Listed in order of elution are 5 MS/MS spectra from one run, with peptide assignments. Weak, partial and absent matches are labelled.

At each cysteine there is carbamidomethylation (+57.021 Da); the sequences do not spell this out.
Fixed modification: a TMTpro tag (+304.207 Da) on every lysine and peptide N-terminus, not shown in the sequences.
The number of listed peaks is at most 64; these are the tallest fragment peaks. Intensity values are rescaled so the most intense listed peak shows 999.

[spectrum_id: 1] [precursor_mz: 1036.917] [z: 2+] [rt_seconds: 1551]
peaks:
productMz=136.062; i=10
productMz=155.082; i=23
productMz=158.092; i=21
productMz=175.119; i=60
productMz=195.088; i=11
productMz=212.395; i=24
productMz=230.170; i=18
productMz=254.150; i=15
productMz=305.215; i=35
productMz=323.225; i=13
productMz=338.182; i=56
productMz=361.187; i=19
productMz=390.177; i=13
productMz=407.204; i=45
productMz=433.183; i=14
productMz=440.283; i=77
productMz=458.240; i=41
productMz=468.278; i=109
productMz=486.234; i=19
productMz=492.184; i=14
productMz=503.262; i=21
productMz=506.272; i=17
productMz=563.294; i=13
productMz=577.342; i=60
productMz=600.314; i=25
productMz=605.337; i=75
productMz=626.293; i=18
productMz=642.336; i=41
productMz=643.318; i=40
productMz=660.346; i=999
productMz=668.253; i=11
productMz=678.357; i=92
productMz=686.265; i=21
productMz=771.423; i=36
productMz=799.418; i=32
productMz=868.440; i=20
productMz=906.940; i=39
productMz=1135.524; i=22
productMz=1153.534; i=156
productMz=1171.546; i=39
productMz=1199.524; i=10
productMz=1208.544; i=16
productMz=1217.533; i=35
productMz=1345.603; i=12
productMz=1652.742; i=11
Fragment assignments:
  175.119 y1
  338.182 y2
  468.278 b1
  605.337 b2
  799.418 b4
  158.092 y1-NH3
  407.204 y3-H3PO4
  506.272 y4-H3PO4
  563.294 y5-H3PO4
  660.346 y6-H3PO4
  868.440 b5-H3PO4
  1217.533 b8-H3PO4
  440.283 a1
  577.342 a2
  771.423 a4
  155.082 internal PG
  195.088 internal HG
  254.150 internal PGV
  305.215 cleaved tag
Potential peptides:
#1 YHGHS[Phospho]M[Oxidation]SDPGVS[Phospho]YR (confidence 75%)
#2 YHGHSM[Oxidation]S[Phospho]DPGVS[Phospho]YR (confidence 20%)
Positional isomers that this scan does not fully resolve.

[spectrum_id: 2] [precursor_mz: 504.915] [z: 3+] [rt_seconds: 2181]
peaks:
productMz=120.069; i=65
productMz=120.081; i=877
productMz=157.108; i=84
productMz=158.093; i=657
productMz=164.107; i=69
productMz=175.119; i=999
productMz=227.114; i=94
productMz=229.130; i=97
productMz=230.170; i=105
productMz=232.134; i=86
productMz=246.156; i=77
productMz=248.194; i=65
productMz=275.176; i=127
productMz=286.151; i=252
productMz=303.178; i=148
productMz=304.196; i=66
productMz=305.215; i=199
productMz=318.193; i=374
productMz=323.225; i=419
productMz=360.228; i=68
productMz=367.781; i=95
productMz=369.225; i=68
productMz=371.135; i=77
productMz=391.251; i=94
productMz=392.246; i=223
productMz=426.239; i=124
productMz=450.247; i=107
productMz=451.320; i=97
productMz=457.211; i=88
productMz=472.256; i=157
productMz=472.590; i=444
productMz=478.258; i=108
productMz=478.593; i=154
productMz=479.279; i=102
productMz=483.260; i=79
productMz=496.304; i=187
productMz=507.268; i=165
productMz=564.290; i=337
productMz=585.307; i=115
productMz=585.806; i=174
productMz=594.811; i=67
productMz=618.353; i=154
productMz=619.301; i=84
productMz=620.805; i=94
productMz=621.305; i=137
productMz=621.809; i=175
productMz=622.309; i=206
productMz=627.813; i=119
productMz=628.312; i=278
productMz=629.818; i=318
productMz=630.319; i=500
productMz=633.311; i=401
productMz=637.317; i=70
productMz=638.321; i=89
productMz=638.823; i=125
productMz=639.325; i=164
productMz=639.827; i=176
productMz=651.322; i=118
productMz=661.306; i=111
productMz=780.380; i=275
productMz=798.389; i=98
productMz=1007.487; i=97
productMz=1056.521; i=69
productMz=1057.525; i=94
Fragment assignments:
  175.119 y1
  246.156 y2
  303.178 y3
  450.247 y4
  507.268 y5
  564.290 y6
  392.246 b1
  479.279 b2
  318.193 b3(2+)
  157.108 y1-H2O
  158.093 y1-NH3
  229.130 y2-NH3
  286.151 y3-NH3
  633.311 y7-H3PO4
  780.380 y8-H3PO4
  618.353 b3-NH3
  426.239 b5-H3PO4(2+)
  483.260 b7-H3PO4(2+)
  585.307 b9-H3PO4(2+)
  472.256 p-H3PO4(3+)
  120.081 imm. F
  305.215 cleaved tag
Potential peptides:
#1 SSRFS[Phospho]GGFGAR (confidence 99%)

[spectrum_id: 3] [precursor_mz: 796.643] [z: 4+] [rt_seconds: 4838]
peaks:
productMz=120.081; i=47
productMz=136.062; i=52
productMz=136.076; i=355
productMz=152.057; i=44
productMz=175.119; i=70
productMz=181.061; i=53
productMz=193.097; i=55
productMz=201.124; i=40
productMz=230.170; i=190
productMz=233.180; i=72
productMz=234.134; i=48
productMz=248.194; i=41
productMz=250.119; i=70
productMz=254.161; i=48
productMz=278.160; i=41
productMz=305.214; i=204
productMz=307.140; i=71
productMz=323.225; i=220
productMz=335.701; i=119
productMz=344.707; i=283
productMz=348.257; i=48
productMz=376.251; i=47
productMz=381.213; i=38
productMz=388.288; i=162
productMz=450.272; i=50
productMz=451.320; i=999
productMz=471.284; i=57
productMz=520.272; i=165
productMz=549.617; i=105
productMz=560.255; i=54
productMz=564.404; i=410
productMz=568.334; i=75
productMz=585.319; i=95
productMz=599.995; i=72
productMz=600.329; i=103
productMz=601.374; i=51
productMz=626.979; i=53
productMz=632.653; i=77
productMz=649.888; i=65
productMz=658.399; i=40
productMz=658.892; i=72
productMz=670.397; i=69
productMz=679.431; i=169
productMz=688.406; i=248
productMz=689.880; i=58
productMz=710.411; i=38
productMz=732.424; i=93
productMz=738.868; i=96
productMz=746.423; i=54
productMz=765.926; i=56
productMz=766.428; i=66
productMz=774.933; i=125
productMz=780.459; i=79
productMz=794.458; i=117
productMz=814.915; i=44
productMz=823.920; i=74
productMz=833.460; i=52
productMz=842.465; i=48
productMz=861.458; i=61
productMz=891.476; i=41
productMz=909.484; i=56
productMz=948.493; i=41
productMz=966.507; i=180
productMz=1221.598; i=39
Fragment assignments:
  451.320 y1
  564.404 y2
  679.431 y3
  794.458 y4
  909.484 y5
  966.507 y6
  520.272 b6(2+)
  738.868 b11(2+)
  823.920 b13(2+)
  549.617 b13(3+)
  891.476 y5-H2O
  948.493 y6-H2O
  601.374 b3-H2O
  688.406 b4-H3PO4
  344.707 b4-H3PO4(2+)
  471.284 b6-H3PO4(2+)
  568.334 b8-H3PO4(2+)
  689.880 b11-H3PO4(2+)
  746.423 b12-H3PO4(2+)
  774.933 b13-H3PO4(2+)
  814.915 b13-H2O(2+)
  254.161 internal PR
  136.076 imm. Y
  305.214 cleaved tag
Potential peptides:
#1 RGTS[Phospho]PRPPEGGLGYS[Phospho]QLGDDDLK (confidence 60%)
#2 RGTS[Phospho]PRPPEGGLGY[Phospho]SQLGDDDLK (confidence 30%)
#3 RGT[Phospho]SPRPPEGGLGYS[Phospho]QLGDDDLK (confidence 5%)
Positional isomers that this scan does not fully resolve.

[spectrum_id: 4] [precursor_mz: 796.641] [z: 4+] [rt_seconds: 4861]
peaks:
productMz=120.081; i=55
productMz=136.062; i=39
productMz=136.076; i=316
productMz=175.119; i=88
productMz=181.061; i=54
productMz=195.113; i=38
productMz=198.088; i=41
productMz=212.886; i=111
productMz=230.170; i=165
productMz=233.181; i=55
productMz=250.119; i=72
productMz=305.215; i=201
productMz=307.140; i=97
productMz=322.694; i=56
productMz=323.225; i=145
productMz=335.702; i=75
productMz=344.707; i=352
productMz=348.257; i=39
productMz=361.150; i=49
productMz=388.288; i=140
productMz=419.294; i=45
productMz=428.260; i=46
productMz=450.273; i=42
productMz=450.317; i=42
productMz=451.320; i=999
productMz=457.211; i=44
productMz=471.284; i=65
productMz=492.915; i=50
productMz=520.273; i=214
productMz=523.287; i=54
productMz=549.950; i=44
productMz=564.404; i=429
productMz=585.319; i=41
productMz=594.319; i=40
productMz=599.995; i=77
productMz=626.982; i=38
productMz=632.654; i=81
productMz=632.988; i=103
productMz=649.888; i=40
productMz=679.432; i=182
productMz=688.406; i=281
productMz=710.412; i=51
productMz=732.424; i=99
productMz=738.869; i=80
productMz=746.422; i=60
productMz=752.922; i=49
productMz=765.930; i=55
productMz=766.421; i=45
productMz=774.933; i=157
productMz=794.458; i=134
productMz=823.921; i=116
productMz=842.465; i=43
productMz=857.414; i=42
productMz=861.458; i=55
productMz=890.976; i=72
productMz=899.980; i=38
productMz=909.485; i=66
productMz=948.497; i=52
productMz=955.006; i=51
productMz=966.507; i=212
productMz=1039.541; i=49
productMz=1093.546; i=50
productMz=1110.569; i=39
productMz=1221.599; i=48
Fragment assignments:
  451.320 y1
  564.404 y2
  679.432 y3
  794.458 y4
  909.485 y5
  966.507 y6
  1039.541 b6
  520.273 b6(2+)
  738.869 b11(2+)
  492.915 b11(3+)
  823.921 b13(2+)
  948.497 y6-H2O
  688.406 b4-H3PO4
  344.707 b4-H3PO4(2+)
  471.284 b6-H3PO4(2+)
  746.422 b12-H3PO4(2+)
  774.933 b13-H3PO4(2+)
  195.113 internal PP
  136.076 imm. Y
  305.215 cleaved tag
Potential peptides:
#1 RGTS[Phospho]PRPPEGGLGYS[Phospho]QLGDDDLK (confidence 70%)
#2 RGTS[Phospho]PRPPEGGLGY[Phospho]SQLGDDDLK (confidence 25%)
Positional isomers that this scan does not fully resolve.

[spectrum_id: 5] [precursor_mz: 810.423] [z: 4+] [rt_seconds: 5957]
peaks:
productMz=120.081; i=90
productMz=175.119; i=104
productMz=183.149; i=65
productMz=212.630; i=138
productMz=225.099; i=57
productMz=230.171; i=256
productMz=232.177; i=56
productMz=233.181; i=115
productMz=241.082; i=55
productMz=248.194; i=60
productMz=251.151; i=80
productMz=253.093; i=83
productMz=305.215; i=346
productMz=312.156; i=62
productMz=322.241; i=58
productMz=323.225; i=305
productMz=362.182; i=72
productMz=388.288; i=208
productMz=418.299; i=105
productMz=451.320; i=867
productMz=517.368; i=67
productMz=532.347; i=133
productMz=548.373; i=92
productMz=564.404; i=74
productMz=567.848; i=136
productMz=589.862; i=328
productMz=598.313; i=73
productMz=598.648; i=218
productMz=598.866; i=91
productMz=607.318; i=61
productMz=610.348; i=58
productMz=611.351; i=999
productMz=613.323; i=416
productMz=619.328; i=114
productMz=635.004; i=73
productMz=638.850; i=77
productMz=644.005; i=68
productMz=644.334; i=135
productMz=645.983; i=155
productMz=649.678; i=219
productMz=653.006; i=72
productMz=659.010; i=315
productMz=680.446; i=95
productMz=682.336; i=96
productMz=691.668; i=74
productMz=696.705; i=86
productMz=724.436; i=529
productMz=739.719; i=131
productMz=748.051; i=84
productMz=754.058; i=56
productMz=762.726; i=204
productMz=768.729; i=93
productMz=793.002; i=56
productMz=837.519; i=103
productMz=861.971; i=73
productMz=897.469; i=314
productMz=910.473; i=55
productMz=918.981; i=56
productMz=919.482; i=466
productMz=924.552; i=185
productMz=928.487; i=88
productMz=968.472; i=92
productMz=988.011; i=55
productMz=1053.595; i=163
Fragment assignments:
  451.320 y1
  611.351 y2
  724.436 y3
  837.519 y4
  924.552 y5
  1053.595 y6
  638.850 b5(2+)
  968.472 b11(2+)
  645.983 b11(3+)
  691.668 b12(3+)
  532.347 b4-H3PO4(2+)
  589.862 b5-H3PO4(2+)
  861.971 b10-H3PO4(2+)
  919.482 b11-H3PO4(2+)
  988.011 b12-H3PO4(2+)
  225.099 internal DH-CO
  251.151 internal HL
  253.093 internal DH
  305.215 cleaved tag
Potential peptides:
#1 RKTS[Phospho]DANETEDHLESLICK (confidence 80%)
#2 RKT[Phospho]SDANETEDHLESLICK (confidence 20%)
Positional isomers that this scan does not fully resolve.

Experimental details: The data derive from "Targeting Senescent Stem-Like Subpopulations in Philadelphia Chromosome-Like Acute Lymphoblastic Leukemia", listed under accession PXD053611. Organism(s): Mus musculus. Conditions of this sample: run type: fraction series; material: leukemia cells from xenograft; health: CRLF2-rearranged Ph-like B-cell acute lymphoblastic leukemia; treatment: ruxolitinib in vivo; extract: TiO2 phosphopeptide enrichment; mixed channels: ruxolitinib 0, 3, 7, 28, 56 days in two xenograft models; fraction: 19. Digestion enzyme: trypsin. Acquired on Q Exactive HF with HCD.